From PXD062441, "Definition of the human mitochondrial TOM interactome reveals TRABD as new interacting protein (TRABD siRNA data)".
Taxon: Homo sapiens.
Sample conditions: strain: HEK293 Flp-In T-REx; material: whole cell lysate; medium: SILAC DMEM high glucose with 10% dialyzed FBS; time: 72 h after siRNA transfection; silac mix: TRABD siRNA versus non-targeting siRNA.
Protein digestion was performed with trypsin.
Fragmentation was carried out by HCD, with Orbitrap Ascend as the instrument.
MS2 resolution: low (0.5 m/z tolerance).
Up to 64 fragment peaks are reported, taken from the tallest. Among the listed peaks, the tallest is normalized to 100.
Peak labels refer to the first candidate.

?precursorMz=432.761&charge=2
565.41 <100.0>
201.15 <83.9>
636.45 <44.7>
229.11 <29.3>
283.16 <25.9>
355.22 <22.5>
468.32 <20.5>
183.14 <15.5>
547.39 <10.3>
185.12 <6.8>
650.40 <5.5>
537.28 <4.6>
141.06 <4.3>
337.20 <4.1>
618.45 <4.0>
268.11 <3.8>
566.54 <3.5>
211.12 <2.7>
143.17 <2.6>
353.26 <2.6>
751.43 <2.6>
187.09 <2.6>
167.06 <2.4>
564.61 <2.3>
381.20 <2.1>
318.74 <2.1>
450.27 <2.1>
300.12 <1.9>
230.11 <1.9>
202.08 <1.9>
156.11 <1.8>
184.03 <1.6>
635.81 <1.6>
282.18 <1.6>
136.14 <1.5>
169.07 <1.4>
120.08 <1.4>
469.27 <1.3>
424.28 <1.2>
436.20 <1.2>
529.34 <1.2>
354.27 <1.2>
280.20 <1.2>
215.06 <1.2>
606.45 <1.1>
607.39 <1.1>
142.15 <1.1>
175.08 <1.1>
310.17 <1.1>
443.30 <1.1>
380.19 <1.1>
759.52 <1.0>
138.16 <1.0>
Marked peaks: y1 +R[+10.0083] at 185.12 | y3 +GI at 355.22 | y4 +I at 468.32 | y5 +P at 565.41 | y6 +A at 636.45 | y6 2+ at 318.74 | b2 +DL at 229.11 | y1-H2O at 167.06 | y3-H2O at 337.20 | y4-H2O at 450.27 | y5-H2O at 547.39 | y6-H2O at 618.45 | b2-H2O at 211.12 | a2 at 201.15 | y5 2+ or b3-NH3 at 283.16 | y4 isotope at 469.27 | y5 isotope at 566.54
Proposed sequence: DLAPIGIR[+10.0083]
Chance of being right: 99%
Other contenders: nothing close
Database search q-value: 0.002 | Protein match: 3-hydroxyacyl-CoA dehydrogenase type-2 (HSD17B10, Q99714) | Order taken from the database: D1-L2, G6-I7